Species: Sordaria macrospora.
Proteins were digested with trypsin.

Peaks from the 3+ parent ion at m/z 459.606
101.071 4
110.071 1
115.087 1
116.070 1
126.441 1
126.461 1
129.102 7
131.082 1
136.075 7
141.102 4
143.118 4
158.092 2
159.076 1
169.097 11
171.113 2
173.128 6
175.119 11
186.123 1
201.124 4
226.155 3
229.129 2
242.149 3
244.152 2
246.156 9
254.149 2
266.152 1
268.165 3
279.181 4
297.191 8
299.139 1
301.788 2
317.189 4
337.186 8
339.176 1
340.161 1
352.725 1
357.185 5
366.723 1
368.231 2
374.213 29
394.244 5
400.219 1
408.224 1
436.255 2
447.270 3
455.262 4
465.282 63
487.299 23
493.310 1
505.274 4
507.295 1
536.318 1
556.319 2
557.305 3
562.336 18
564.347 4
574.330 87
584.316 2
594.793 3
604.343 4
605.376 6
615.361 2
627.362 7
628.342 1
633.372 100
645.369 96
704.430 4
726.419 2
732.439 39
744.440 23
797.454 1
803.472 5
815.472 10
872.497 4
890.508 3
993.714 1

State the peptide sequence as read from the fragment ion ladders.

Precursor at m/z 459.606 and 3+, hence neutral mass 1375.796 Da.

y series, C-terminal residue first, counted from water plus a proton (19.018):
y1 175.119: +156.101 = R
y2 246.156: +71.037 = A
y3 374.213: +128.057 = Q
y4 487.299: +113.086 = L/I
y5 574.330: +87.031 = S
y6 645.369: +71.039 = A
y7 744.440: +99.071 = V
y8 815.472: +71.032 = A
The gap from the last y ion to the whole peptide (MH+) is 561.33, which corresponds to a gap, left open

b ladder, read from the N-terminal end, beginning with a proton (1.007):
b2 226.155: +225.148 = tentatively K + P, order unknown
b3 297.191: +71.036 = A
b4 394.244: +97.053 = P
b5 465.282: +71.038 = A
b6 562.336: +97.054 = P
b7 633.372: +71.036 = A
b8 732.439: +99.067 = V
b9 803.472: +71.033 = A
b10 890.508: +87.036 = S

These singly charged ions give only part of the sequence: <gap 225.148>APAPAVASLQAR. Any L could be I.

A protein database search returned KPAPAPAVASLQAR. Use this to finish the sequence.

KP accounts for the 225.148 gap (calc. 225.148).
The peptide's calculated mass is 1375.794 Da.

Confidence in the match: firm
Peak identities: y1 175.12, y2 246.16, y3 374.21, y4 487.30, y4^2+ 244.15, y5 574.33, y6 645.37, y7 744.44, y8 815.47, b2 226.16, b3 297.19, b4 394.24, b5 465.28, b6 562.34, b7 633.37, b7^2+ 317.19, b8 732.44, b8^2+ 366.72, b9 803.47, b10 890.51, y1-NH3 158.09, y2-NH3 229.13, y3-NH3 357.19, y5-H2O 556.32, y5-NH3 557.31, y6-H2O 627.36, y6-NH3 628.34, y7-H2O 726.42, y8-H2O 797.45, b3-H2O 279.18, b5-H2O 447.27, b7-H2O 615.36, b10-H2O 872.50, a7 605.38, int(AS-CO) 131.08, int(PA-CO) 141.10, int(AV-CO) 143.12, int(AS) 159.08, int(PA) 169.10, int(AV) 171.11, int(SL-CO) 173.13, int(SL) 201.12, int(LQ) 242.15, int(PAV) 268.17, int(PAPA) 337.19, int(ASLQ) 400.22, int(PAPAV) 436.26, int(PAPAPA) 505.27, int(PAPAVA) 507.30, Imm-Q 101.07